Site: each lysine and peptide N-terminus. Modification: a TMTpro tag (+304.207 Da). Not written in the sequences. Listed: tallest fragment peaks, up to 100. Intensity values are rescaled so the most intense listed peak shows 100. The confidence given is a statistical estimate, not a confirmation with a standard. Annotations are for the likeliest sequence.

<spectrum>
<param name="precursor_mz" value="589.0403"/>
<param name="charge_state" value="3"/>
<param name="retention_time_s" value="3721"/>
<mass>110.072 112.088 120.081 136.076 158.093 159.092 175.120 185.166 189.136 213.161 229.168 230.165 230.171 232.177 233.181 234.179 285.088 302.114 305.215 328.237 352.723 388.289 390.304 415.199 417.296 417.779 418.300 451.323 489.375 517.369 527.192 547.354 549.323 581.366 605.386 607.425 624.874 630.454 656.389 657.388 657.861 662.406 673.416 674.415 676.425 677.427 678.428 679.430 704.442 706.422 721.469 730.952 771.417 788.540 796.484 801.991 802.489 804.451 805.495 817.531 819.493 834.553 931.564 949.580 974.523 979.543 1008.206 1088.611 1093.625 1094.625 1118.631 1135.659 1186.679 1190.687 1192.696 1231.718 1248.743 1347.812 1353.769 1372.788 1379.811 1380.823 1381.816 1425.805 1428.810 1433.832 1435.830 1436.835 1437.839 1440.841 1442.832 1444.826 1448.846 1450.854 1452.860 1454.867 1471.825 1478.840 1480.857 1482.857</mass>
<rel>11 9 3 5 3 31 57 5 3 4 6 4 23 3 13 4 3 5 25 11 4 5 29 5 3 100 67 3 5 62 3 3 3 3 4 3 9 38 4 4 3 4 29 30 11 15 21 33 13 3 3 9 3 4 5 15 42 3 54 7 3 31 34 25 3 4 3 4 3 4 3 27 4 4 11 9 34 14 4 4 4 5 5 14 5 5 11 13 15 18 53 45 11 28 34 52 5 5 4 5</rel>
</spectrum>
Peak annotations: 175.120 -> y1 +R, 607.425 -> y2 +K, 721.469 -> y3 +N, 834.553 -> y4 +I, 417.779 -> y4++, 949.580 -> y5 +D, 1135.659 -> y6 +W, 1248.743 -> y7 +L, 624.874 -> y7++, 1347.812 -> y8 +V, 674.415 -> y8++, 418.300 -> b1 +L, 517.369 -> b2 +V, 630.454 -> b3 +L, 931.564 -> b5 +WD, 158.093 -> y1-NH3, 704.442 -> y3-NH3, 352.723 -> y3-NH3++, 817.531 -> y4-NH3, 1118.631 -> y6-NH3, 1231.718 -> y7-NH3, 390.304 -> a1, 489.375 -> a2, 185.166 -> int VL-CO, 213.161 -> int VL, 302.114 -> int WD, 415.199 -> int LWD, 547.354 -> int NK, 112.088 -> immonium R-NH3, 159.092 -> immonium W, 305.215 -> cleaved tag
Candidate: LVLWDINKR (confidence 0.99)
Formula: C70[13C]14H139N17[15N]4O19 | Monoisotopic mass: 1764.0907 Da | From protein: 17-beta-hydroxysteroid dehydrogenase 13 (Hsd17b13, Q8VCR2) | Measured neutral mass: 1764.099 Da

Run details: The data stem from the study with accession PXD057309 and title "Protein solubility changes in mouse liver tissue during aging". Sample: Mus musculus. Recorded for this sample: run type: fraction series; material: liver; fraction: 22. The proteins underwent trypsin digestion. Instrument: Orbitrap Exploris 480; fragmentation: HCD.